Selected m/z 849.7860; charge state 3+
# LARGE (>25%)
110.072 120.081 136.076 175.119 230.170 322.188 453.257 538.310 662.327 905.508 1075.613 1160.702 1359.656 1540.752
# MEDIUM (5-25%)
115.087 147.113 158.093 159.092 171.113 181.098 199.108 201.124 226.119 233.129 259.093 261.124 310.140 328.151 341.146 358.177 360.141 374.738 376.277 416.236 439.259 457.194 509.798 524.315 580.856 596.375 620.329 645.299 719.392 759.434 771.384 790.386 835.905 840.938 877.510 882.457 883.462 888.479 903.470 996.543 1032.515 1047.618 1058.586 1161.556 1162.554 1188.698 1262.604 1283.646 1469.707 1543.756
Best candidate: [+229.1629]-RLNYELGIPTEELQPQDFR
Probability: 99%
Modifications: a TMT 6/10/11-plex tag on the N-terminus
Formula: C111[13C]4H180N29[15N]O35
Error: +1.2 ppm
Matched intensity: 74%
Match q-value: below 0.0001
Precursor neutral mass: 2546.336 Da
Residues whose order the peaks leave open: R1-E5, P15-D17
Fragment matches: immonium F at 120.081 | immonium Y at 136.076 | y1-NH3 at 158.093 | internal LG at 171.113 | y1 at 175.119 | internal PT-H2O at 181.098 | internal PT at 199.108 | internal QP at 226.119 | whole tag at 230.170 | internal EE at 259.093 | internal PTE-H2O at 310.140 | y2 at 322.188 | internal PTE at 328.151 | internal PQD at 341.146 | internal TEE at 360.141 | b5(2+) at 453.257 | internal PTEE at 457.194 | b6(2+) at 509.798 | b7(2+) at 538.310 | b3-NH3 at 596.375 | y5-NH3 at 645.299 | y5 at 662.327 | b4-NH3 at 759.434 | y6 at 790.386 | a5 at 877.510 | b5-NH3 at 888.479 | y7 at 903.470 | b5 at 905.508 | y8 at 1032.515 | a7 at 1047.618 | b7-NH3 at 1058.586 | b7 at 1075.613 | a8 at 1160.702 | y9 at 1161.556 | y9 iso1 at 1162.554 | b8 at 1188.698 | y10 at 1262.604 | y11 at 1359.656

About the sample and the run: The sample was prepared from Drosophila melanogaster. EdU pulse (about 10 min) or thymidine chase (30 min), formaldehyde fixation, click biotinylation, streptavidin capture; trypsin digestion, TMT10plex labelling, MudPIT LC-MS/MS on Exploris 480 (embryos) or Q Exactive HF (S2 cells), Proteome Discoverer search results. Sample conditions: extract: iPOND streptavidin pull-down of EdU-labelled nascent chromatin; multiplexed conditions: EdU pulse and thymidine chase replicates. Enzymatic digestion was performed using trypsin. Fragmented using HCD.